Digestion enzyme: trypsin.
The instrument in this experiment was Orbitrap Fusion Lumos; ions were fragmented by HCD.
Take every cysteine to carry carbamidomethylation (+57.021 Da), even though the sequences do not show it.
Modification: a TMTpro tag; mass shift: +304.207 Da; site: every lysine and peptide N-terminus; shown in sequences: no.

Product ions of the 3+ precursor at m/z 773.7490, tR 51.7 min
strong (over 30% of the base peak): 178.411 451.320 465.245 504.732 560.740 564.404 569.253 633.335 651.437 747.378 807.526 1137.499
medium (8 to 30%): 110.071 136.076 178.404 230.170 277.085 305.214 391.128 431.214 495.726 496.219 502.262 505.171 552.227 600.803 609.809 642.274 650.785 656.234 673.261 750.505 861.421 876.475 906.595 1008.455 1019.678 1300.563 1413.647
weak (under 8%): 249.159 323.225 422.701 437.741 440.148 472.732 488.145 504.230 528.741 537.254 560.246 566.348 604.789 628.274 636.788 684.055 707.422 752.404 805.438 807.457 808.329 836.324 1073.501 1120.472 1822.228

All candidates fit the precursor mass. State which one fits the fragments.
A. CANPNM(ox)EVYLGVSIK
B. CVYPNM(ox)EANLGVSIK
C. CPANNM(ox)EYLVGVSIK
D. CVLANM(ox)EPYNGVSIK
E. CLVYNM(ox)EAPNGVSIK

C, that is, CPANNM(ox)EYLVGVSIK.

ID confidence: 99%
Annotated peaks: 136.076 (imm Y); 277.085 (internal M(ox)E); 305.214 (whole tag); 391.128 (internal NM(ox)E); 440.148 (internal M(ox)EY); 451.320 (y1); 465.245 (b1); 505.171 (internal NNM(ox)E); 564.404 (y2); 633.335 (b3); 651.437 (y3); 673.261 (internal PANNM(ox)E); 747.378 (b4); 750.505 (y4); 807.526 (y5); 861.421 (b5); 906.595 (y6); 1008.455 (b6); 1019.678 (y7); 1073.501 (b7-64); 1120.472 (b7-17); 1137.499 (b7); 1300.563 (b8); 1413.647 (b9)